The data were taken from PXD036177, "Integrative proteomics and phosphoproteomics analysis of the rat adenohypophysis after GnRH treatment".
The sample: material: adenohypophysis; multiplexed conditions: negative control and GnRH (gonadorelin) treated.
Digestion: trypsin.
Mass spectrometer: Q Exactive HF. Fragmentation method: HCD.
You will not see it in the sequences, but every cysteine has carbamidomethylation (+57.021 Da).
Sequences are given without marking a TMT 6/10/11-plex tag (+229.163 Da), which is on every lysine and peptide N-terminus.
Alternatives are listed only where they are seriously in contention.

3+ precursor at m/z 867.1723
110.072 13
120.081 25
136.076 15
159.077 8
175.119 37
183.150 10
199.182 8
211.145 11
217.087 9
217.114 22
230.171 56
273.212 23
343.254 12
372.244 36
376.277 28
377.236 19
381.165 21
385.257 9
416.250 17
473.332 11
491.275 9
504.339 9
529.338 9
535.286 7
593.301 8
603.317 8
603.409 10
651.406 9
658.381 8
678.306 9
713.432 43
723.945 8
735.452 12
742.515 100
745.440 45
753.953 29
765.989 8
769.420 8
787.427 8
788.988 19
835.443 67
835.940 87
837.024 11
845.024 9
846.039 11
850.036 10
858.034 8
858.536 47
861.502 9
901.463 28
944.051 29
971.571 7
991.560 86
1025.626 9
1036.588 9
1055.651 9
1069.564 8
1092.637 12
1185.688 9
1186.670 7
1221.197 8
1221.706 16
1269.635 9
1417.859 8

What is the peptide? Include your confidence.
WIEENPALSFLKPGILTGR
Confidence: 0.99
Could also be: none

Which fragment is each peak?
[(120.081, "Imm-F"), (175.119, "y1"), (230.171, "tag ion"), (416.250, "b1"), (529.338, "b2"), (658.381, "b3"), (713.432, "y7"), (765.989, "y12++"), (769.420, "b4-H2O"), (787.427, "b4"), (850.036, "y14++"), (861.502, "parent-NH3+++"), (901.463, "b5"), (944.051, "b12++"), (971.571, "y16++"), (1069.564, "b7"), (1092.637, "y18++"), (1417.859, "y11")]

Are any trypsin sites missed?
Zero missed sites.

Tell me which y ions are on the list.
y1, y7, y11, y12, y14, y16 and y18.